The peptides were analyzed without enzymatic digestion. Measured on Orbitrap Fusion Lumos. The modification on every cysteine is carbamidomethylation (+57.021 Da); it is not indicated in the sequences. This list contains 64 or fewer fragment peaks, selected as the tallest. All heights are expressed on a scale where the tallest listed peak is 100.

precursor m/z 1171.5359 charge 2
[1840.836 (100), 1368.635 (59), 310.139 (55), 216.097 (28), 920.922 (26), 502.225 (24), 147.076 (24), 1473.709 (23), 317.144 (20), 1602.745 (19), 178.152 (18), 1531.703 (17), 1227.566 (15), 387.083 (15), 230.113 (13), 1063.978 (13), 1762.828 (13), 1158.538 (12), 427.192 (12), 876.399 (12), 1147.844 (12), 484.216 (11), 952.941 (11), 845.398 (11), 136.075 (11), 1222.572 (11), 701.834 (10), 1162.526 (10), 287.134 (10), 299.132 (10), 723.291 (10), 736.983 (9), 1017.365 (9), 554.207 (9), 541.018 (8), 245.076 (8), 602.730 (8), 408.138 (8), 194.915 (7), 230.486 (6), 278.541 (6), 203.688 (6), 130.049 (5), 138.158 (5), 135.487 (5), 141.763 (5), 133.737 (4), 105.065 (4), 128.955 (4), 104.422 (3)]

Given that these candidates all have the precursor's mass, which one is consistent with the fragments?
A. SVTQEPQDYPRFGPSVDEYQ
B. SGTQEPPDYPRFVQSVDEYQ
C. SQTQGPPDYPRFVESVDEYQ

SQTQGPPDYPRFVESVDEYQ, option C.

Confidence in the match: confident
Ion assignments:
y_15: 1840.836
y_11: 1368.635
y_2: 310.139
b_2: 216.097
y_15++: 920.922
b_5: 502.225
y_1: 147.076
b_13: 1473.709
b_3: 317.144
b_14: 1602.745
y_12: 1531.703
b_11: 1227.566
QT internal: 230.113
y_18++: 1063.978
b_4-H2O: 427.192
b_5-H2O: 484.216
b_15++: 845.398
imm Y: 136.075
prec-H2O++: 1162.526
TQG internal: 287.134
b_3-H2O: 299.132
y_4: 554.207
DE internal: 245.076
DEY internal: 408.138
y_1-NH3: 130.049